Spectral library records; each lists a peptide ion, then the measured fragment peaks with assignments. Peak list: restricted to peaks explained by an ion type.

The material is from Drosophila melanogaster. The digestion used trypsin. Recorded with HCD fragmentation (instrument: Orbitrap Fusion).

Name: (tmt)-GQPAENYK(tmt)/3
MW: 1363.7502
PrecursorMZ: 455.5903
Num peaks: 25
136.076 15 imm. Y
141.102 3 int PA-CO
169.097 2 int PA
230.170 14 whole tag
259.196 1 a1
287.191 10 b1
298.139 1 int PAE
376.275 27 y1
387.255 16 a2
398.223 3 b2-NH3
415.250 100 b2
512.303 3 b3
539.339 13 y2
555.345 7 a4
566.313 1 b4-NH3
583.340 11 b4
636.355 5 y3-NH3
653.382 10 y3
684.387 4 a5
712.382 6 b5
764.414 2 y4-H2O
765.397 6 y4-NH3
782.424 6 y4
826.425 2 b6
836.435 1 y5-NH3
How sure: confident, 99%

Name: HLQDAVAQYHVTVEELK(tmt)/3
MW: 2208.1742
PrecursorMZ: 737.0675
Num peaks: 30
110.071 100 imm. H
136.076 21 imm. Y
200.103 4 int AQ
209.139 3 int HV-CO
223.155 26 a2
230.170 51 whole tag
237.134 6 int HV
242.150 4 int LQ
244.093 4 int QD
251.150 20 b2
273.134 4 int YH-CO
301.129 3 int YH
315.130 5 int QDA
361.197 6 b3-H2O
368.193 3 b7^2+
376.275 27 y1
414.198 3 int QDAV
489.360 14 y2
494.235 4 b4
565.274 8 b5
618.402 5 y3
664.340 7 b6
735.376 6 b7
747.450 8 y4
846.513 5 y5
863.436 7 b8
947.561 23 y6
1026.500 8 b9
1046.630 7 y7
1183.684 3 y8
How sure: confident, 99%

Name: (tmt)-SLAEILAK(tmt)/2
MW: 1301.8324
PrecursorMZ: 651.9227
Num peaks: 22
230.170 100 whole tag
289.207 19 a1
314.171 16 int LAE
317.202 63 b1
376.275 45 y1
402.292 17 a2
430.286 27 b2
447.313 49 y2
473.329 8 a3
501.324 45 b3
560.397 35 y3
602.370 12 a4
630.366 98 b4
642.916 12 p-H2O^2+
673.482 28 y4
715.455 15 a5
743.449 55 b5
802.522 17 y5
856.533 27 b6
873.557 26 y6
927.572 25 b7
986.646 8 y7
How sure: confident, 99%